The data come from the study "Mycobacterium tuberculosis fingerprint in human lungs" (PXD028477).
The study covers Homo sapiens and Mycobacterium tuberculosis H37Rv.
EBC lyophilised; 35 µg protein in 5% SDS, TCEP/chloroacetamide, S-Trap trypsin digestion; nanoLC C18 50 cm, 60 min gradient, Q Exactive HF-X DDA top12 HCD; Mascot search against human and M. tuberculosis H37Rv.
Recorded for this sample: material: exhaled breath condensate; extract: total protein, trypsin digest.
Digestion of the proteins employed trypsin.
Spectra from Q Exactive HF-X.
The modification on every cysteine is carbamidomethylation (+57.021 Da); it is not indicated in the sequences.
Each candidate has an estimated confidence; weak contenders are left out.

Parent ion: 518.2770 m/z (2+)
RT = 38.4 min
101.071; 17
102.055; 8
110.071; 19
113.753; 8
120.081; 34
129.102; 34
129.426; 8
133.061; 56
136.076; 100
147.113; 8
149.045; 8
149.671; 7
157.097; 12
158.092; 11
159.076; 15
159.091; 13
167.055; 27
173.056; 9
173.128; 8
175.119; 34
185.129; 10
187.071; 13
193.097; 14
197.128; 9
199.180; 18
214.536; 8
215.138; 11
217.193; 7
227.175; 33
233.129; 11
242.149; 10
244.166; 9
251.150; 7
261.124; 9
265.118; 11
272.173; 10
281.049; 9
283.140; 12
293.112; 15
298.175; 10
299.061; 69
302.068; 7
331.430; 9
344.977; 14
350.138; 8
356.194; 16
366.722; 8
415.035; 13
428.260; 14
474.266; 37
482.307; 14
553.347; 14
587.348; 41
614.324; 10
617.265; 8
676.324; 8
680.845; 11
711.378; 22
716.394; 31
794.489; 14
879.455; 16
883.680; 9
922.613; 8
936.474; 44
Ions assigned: 175.119: y1, 474.266: y4, 587.348: y5, 716.394: y6, 879.455: y7, 936.474: y8, 157.097: b2, 158.092: y1-NH3, 129.102: a2, 102.055: E immonium, 136.076: Y immonium
Leading candidate: VGYEIALDR
Est. probability: 0.99
Chemical formula: C46H74N12O15 | Theoretical neutral mass: 1034.5397 Da | Source protein: Uncharacterized protein Rv1312 (Rv1312, P9WM29) | Taxon: Mycobacterium tuberculosis | Observed mass: 1034.539 Da